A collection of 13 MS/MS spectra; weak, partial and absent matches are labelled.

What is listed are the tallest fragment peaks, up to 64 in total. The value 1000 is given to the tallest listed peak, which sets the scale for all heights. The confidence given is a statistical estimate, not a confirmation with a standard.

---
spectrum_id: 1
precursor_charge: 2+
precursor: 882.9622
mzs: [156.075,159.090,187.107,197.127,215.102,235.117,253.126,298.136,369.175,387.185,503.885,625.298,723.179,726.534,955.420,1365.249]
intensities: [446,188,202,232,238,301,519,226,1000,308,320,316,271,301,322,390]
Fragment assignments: y1 (156.075); imm(W) (159.090); a2 (187.107); b2 (215.102); y2-H2O (235.117); y2 (253.126); b3-H2O (298.136); b4-H2O (369.175); b4 (387.185)
Shortlist:
1. DVTAIESAWLLELAPH (confidence 0.90)
PTMs: none | Precursor mass error: +0.3 ppm | Bonds covered: 4 of 15 | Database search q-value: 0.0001

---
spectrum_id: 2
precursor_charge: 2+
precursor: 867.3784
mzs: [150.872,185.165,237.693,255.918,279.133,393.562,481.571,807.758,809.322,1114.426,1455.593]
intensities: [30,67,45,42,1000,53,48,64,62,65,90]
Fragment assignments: y2 (279.133); y14-NH3++ (809.322); b13 (1455.593)
Shortlist:
1. VREAGDGVFECEYYP (confidence 0.50)

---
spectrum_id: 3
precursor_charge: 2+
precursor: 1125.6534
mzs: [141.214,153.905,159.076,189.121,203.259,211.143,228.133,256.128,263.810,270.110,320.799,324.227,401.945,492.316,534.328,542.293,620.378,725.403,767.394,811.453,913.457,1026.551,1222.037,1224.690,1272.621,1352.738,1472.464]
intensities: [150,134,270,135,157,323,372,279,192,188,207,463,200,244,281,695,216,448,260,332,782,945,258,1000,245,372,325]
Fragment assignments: SA internal (159.076); PL internal (211.143); b3 (228.133); PLL internal (324.227); b6 (542.293); b8-NH3 (767.394); b9 (913.457); b10 (1026.551); b12 (1224.690); b13 (1352.738)
Shortlist:
1. GGISNILEELVVQPLLVSVSAL (confidence 0.65)

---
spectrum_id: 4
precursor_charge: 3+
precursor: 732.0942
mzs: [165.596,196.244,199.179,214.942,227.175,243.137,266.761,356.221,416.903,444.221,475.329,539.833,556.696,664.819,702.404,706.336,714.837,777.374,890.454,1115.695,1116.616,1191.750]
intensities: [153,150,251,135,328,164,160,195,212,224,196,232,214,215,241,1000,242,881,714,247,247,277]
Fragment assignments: a2 (199.179); b2 (227.175); b3 (356.221); y6 (706.336); y7 (777.374); y8 (890.454); y10 (1116.616); b11 (1191.750)
Shortlist:
1. LLELSPAQLLLLLASEDSLR (confidence 0.90)
PTMs: none | Precursor mass error: -0.6 ppm | Bonds covered: 7 of 19 | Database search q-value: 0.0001

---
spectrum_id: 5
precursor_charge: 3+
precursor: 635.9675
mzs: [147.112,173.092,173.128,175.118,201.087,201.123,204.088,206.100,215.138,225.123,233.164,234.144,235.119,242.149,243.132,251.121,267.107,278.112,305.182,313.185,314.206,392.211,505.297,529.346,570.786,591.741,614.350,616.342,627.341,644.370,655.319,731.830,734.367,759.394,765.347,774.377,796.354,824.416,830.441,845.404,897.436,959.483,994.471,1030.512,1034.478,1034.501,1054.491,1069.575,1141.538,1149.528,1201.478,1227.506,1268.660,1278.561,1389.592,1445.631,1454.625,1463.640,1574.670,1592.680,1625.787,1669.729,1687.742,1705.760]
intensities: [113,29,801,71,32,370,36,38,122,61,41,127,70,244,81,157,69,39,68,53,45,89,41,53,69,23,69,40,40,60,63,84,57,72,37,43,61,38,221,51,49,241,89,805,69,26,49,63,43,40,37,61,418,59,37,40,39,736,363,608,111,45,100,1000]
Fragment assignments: y1 (147.112); a2 (173.128); b2 (201.123); LE-CO internal (215.138); LE-H2O internal (225.123); y2 (234.144); LE internal (243.132); YN internal (278.112); y3 (305.182); b3 (314.206); y4 (392.211); y5 (505.297); y7 (734.367); y8 (897.436); y9 (1034.501); y10 (1149.528); y11 (1278.561); y12-NH3 (1389.592); y13-H2O (1445.631); y13 (1463.640); y14-H2O (1574.670); y14 (1592.680); y15-H2O (1687.742); y15 (1705.760)
Shortlist:
1. SLLEGQEDHYNN(+0.98)LSASK (confidence 0.60)
2. SLLEGQEDHYN(+0.98)NLSASK (confidence 0.35)

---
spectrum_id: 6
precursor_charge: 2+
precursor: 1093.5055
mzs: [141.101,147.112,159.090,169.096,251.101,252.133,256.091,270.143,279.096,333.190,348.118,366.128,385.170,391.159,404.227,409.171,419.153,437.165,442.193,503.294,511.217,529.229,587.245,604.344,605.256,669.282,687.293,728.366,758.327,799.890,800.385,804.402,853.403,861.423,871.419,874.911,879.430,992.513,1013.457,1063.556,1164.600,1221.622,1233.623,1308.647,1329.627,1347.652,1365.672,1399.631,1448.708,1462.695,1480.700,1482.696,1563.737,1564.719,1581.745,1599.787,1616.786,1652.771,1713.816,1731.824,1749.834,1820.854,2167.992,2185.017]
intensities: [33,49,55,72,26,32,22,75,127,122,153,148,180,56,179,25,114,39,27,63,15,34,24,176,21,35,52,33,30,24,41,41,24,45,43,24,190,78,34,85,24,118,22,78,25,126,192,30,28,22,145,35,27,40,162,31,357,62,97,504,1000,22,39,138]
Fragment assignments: AP-CO internal (141.101); y1 (147.112); imm(W) (159.090); AP internal (169.096); a2 (251.101); PAT-H2O internal (252.133); PAT internal (270.143); b2 (279.096); y2 (333.190); b3-H2O (348.118); b3 (366.128); PATD internal (385.170); y3 (404.227); a4 (409.171); b4-H2O (419.153); b4 (437.165); PATDG internal (442.193); y4 (503.294); b6-H2O (587.245); y5 (604.344); b6 (605.256); y6-H2O (804.402); y7-H2O (861.423); y7 (879.430); y8 (992.513); y9 (1063.556); y10 (1164.600); y11 (1221.622); y12 (1308.647); y13-H2O (1347.652); y13 (1365.672); y14-H2O (1462.695); y14 (1480.700); y15-H2O (1563.737); y15-NH3 (1564.719); y15 (1581.745); y16 (1652.771); y17-H2O (1731.824); y17 (1749.834); y18 (1820.854)
Shortlist:
1. YDSAPATDGSGTALGW(+31.99)TVAWK (confidence 0.90)
PTMs: dioxidation on W16 | Precursor mass error: +0.0 ppm | Bonds covered: 18 of 20 | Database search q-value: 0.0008

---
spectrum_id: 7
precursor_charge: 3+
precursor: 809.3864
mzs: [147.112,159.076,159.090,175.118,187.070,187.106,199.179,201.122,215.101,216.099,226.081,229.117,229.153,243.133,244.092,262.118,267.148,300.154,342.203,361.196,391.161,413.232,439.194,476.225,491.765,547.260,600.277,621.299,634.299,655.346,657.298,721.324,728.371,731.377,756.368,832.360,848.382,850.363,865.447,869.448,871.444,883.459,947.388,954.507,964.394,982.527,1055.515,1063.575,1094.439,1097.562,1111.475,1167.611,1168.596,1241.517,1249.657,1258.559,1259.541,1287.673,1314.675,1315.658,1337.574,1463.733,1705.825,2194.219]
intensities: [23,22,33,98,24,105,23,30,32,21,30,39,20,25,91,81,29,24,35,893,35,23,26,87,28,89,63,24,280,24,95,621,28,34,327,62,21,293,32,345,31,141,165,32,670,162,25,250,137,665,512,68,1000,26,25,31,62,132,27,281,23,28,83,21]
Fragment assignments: SA internal (159.076); imm(W) (159.090); y1 (175.118); DA internal (187.070); a2 (187.106); VT internal (201.122); b2 (215.101); NE-CO internal (216.099); NE-H2O internal (226.081); LD internal (229.117); NE internal (244.092); FN internal (262.118); LDA internal (300.154); LLD internal (342.203); y2 (361.196); FNE internal (391.161); y3 (476.225); b9++ (491.765); y4 (547.260); b5 (600.277); y5 (634.299); b6 (657.298); y6 (721.324); a7 (728.371); b7 (756.368); y7-H2O (832.360); y7 (850.363); b8 (869.448); y8-NH3 (947.388); y8 (964.394); b9 (982.527); y9-NH3 (1094.439); b10 (1097.562); y9 (1111.475); b11 (1168.596); y10-NH3 (1241.517); y10 (1258.559); a12 (1287.673); b12 (1315.658); b15 (1705.825)
Shortlist:
1. N(+0.98)VTFHGVLLDAFFNESSADWR (confidence 0.99)
PTMs: deamidation on N1 | Precursor mass error: +1.4 ppm | Bonds covered: 17 of 20 | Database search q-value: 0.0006

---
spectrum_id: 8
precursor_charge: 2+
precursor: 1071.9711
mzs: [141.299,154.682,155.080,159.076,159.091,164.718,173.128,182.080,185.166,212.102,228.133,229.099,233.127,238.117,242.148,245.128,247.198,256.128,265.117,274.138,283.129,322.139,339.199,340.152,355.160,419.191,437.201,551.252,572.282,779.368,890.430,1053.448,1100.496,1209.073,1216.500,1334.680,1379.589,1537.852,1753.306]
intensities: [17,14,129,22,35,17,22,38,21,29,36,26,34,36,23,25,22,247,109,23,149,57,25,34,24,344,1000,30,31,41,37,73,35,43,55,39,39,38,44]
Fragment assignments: PG internal (155.080); GT internal (159.076); y1 (182.080); PM internal (229.099); PGT-H2O internal (238.117); PGT internal (256.128); y2-H2O (265.117); y2 (283.129); y3-H2O (322.139); y3 (340.152); y4-H2O (419.191); y4 (437.201); b10 (1053.448); b11 (1216.500); b12 (1379.589)
Shortlist:
1. DLGDGVYGFEYYPMVPGTY (confidence 0.90)
PTMs: none | Precursor mass error: -0.7 ppm | Bonds covered: 7 of 18 | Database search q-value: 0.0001

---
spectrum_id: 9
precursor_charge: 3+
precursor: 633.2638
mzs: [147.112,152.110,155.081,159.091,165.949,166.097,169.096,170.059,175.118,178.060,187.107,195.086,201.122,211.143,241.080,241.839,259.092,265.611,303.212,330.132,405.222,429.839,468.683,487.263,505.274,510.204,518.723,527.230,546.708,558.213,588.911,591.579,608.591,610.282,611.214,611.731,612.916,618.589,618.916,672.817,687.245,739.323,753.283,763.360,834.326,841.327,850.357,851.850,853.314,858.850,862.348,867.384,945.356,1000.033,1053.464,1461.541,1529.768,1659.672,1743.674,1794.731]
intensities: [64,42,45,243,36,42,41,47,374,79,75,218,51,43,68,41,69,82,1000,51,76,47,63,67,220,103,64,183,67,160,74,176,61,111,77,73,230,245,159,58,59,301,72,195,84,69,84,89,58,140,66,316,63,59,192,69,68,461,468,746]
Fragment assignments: y2++ (152.110); y1 (175.118); y2 (303.212); y4-H2O (487.263); y4 (505.274); y9++ (611.214); y6 (763.360); b14-H2O++ (853.314); b14++ (862.348); y13 (1659.672); y14-NH3 (1743.674)
Shortlist:
1. HTPLVEFEEEESDKR with an iron(III) ion in place of three protons (+52.911 Da) (unlocalised) (confidence 0.40)

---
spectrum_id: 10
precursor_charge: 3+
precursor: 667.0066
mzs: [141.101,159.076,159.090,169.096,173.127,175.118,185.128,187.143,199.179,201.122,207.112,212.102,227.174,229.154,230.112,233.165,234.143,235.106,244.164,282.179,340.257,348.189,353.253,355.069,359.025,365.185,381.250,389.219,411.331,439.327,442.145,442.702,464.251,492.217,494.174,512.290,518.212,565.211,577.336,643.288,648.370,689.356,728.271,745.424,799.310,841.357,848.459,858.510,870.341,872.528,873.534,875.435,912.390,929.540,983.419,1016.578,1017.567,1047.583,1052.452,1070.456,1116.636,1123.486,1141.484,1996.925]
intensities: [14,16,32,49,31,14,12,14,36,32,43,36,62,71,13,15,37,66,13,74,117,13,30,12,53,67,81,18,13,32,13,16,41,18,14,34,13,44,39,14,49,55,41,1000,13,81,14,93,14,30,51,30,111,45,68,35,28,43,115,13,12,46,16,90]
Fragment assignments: PA-CO internal (141.101); SA internal (159.076); PA internal (169.096); AI internal (185.128); a2 (207.112); AAS-H2O internal (212.102); AAS internal (230.112); y2 (234.143); b2 (235.106); ALP internal (282.179); b3 (348.189); y3 (365.185); PALV internal (381.250); y4 (464.251); AIC(+119.00)S internal (494.174); PALVM internal (512.290); y5 (577.336); y6 (648.370); b6 (728.271); y7 (745.424); b7 (841.357); y8 (858.510); b8 (912.390); y9 (929.540); b9 (983.419); y10 (1016.578); b10-H2O (1052.452); b10 (1070.456); b11-H2O (1123.486); b11 (1141.484)
Shortlist:
1. YAIC(+119.00)SALAASALPALVMSK (confidence 0.85)
PTMs: cysteinylation on C4 | Precursor mass error: -0.4 ppm | Bonds covered: 14 of 18 | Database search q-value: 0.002

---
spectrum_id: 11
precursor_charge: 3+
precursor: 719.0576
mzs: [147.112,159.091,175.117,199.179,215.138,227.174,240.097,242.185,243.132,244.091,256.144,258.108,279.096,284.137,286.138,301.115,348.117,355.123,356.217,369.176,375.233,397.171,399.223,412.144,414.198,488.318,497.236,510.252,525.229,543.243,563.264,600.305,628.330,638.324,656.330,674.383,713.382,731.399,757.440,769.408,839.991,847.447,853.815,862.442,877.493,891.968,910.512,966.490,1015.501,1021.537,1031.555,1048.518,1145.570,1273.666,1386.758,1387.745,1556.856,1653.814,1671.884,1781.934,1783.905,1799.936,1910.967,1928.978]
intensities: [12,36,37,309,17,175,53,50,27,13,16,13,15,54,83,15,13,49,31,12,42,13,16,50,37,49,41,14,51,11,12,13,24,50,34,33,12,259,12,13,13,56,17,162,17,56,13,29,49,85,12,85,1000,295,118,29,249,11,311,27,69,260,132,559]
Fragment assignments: imm(W) (159.091); y1 (175.117); a2 (199.179); LE-CO internal (215.138); b2 (227.174); EQ-H2O internal (240.097); IK internal (242.185); LE internal (243.132); QD internal (244.091); PW-CO internal (256.144); EQ internal (258.108); PW internal (284.137); DGI internal (286.138); QDG internal (301.115); b3 (356.217); y3 (375.233); DGII internal (399.223); QDGI internal (414.198); y4 (488.318); y11-H2O++ (628.330); b6 (656.330); y6 (674.383); precursor-NH3+++ (713.382); y7 (731.399); b7 (769.408); y8 (862.442); y16-NH3++ (891.968); y18++ (1021.537); y9 (1048.518); y10 (1145.570); y11 (1273.666); y12 (1386.758); y14 (1556.856); y15 (1671.884); y16-H2O (1781.934); y16 (1799.936); y17-H2O (1910.967); y17 (1928.978)
Shortlist:
1. LLEQDGIIKPWMGGEISLR (confidence 0.99)
PTMs: none | Precursor mass error: +0.1 ppm | Bonds covered: 16 of 18 | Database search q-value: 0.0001

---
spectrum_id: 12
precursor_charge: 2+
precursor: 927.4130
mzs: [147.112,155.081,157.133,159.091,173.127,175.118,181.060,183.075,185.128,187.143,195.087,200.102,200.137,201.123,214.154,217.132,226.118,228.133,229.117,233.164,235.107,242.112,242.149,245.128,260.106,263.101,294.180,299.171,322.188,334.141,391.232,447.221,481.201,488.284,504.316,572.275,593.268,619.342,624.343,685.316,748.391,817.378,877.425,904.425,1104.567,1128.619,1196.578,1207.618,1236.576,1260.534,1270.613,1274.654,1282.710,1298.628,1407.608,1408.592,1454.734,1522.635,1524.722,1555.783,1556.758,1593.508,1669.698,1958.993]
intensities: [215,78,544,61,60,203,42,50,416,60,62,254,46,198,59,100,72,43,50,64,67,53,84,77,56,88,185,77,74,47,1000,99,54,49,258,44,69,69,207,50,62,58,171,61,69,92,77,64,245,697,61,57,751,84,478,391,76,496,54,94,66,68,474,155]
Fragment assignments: y1 (147.112); a2 (157.133); b2 (185.128); DL-CO internal (201.123); PF-CO internal (217.132); DL internal (229.117); FD-CO internal (235.107); PF internal (245.128); FD internal (263.101); y2 (294.180); y3 (391.232); b4 (447.221); y4 (504.316); y5 (619.342); y6 (748.391); y7 (877.425); y11 (1260.534); y12 (1407.608); y13 (1522.635); y14 (1669.698)
Shortlist:
1. ALFDFNGN(-17.03)DEEDLPFK (confidence 0.35)
2. ALFDFN(-17.03)GNDEEDLPFK (confidence 0.35)

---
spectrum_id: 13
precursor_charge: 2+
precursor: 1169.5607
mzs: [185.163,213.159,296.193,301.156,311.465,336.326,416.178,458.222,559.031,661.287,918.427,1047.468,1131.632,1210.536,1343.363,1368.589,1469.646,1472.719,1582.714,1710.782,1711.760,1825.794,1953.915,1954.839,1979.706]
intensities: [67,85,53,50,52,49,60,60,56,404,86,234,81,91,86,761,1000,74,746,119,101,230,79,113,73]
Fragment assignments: none
Shortlist: unassigned

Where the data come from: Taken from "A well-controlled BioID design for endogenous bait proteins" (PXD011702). Sample species: Homo sapiens. enzyme=trypsin. MS/MS acquired on Q Exactive. Note that fragments of known charge are reported as if singly charged.